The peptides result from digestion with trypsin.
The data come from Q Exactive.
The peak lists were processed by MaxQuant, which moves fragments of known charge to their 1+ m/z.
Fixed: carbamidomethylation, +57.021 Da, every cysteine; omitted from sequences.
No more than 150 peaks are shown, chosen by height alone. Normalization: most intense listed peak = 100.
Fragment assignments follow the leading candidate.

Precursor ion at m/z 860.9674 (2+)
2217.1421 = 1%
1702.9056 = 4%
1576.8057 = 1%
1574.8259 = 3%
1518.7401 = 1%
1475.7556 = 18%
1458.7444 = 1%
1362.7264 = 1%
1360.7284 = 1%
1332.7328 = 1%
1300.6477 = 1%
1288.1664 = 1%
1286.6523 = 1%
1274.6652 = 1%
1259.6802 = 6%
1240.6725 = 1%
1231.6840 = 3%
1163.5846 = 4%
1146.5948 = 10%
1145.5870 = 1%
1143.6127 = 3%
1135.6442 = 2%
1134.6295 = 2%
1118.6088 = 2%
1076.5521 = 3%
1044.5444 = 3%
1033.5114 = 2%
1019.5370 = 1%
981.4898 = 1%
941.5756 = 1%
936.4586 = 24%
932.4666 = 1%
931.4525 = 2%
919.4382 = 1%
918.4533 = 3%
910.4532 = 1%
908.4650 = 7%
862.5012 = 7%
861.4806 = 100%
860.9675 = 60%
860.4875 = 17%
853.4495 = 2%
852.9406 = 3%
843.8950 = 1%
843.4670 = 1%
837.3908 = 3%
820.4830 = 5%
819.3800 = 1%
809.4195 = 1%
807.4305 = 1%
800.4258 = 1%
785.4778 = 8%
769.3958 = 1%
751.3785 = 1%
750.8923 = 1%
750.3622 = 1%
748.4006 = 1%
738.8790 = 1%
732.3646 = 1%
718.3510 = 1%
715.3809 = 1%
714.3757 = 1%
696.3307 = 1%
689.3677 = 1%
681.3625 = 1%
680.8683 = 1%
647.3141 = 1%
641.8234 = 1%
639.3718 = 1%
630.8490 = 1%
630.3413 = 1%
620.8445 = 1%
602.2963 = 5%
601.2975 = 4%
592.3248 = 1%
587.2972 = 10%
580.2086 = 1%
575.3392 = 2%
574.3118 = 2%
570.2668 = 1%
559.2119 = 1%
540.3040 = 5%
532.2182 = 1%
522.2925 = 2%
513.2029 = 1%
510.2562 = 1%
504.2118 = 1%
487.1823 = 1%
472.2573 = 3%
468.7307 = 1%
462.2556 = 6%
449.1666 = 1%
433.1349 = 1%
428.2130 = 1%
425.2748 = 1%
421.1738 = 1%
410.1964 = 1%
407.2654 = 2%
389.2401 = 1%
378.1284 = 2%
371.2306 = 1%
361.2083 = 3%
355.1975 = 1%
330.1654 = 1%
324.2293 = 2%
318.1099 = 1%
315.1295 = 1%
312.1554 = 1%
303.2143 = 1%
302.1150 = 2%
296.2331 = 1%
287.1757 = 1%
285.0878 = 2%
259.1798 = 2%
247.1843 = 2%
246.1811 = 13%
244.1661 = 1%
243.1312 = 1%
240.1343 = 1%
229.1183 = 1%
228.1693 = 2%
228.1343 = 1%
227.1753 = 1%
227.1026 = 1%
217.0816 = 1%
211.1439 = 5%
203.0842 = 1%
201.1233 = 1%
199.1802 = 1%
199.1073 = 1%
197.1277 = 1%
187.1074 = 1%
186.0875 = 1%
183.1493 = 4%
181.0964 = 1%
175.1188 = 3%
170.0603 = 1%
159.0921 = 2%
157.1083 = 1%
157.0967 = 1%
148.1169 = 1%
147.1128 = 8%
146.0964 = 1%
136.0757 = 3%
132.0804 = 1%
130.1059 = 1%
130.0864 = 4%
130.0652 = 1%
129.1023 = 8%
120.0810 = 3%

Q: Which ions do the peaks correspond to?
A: y1 (147.1128) | y2 (246.1811) | y3 (361.2083) | y4 (462.2556) | y5 (575.3392) | y7 (785.4778) | y10 (1134.6295) | b5 (587.2972) | b6 (750.3622) | b7 (837.3908) | b8 (936.4586) | b8^2 (468.7307) | b9 (1033.5114) | b10 (1146.5948) | b11 (1259.6802) | b11^2 (630.3413) | b12 (1360.7284) | b12^2 (680.8683) | b13 (1475.7556) | b14 (1574.8259) | y1-H2O (129.1023) | y1-NH3 (130.0864) | y2-H2O (228.1693) | b5-NH3 (570.2668) | b7-H2O (819.3800) | b7-H2O^2 (410.1964) | b8-H2O (918.4533) | b8-NH3 (919.4382) | a8 (908.4650) | a10 (1118.6088) | a11 (1231.6840) | a12 (1332.7328) | precursor^2 (860.9675) | PL-CO internal (183.1493) | SV internal (187.1074) | VP internal (197.1277) | LI-CO internal (199.1802) | ID-CO internal (201.1233) | MA internal (203.0842) | PL internal (211.1439) | TD internal (217.0816) | LI internal (227.1753) | ID internal (229.1183) | ITD-H2O internal (312.1554) | PLI internal (324.2293) | ITD internal (330.1654) | PLIT internal (425.2748) | PLITD internal (540.3040) | PLITDV internal (639.3718) | imm Y (136.0757) | y1-H2O+i (130.1059) | y1+i (148.1169) | y2+i (247.1843) | b11^2+i (630.8490)

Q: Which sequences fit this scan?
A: RMAIDYSVPLITDVK
Reliability: very high
Next best: none

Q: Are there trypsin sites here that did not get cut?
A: 1 skipped, after R1.

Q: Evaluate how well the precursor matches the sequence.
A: The computed m/z is 860.9687; the error is therefore -1.6 ppm.

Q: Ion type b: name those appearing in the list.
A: b5, b6, b7, b8, b9, b10, b11, b12, b13 and b14.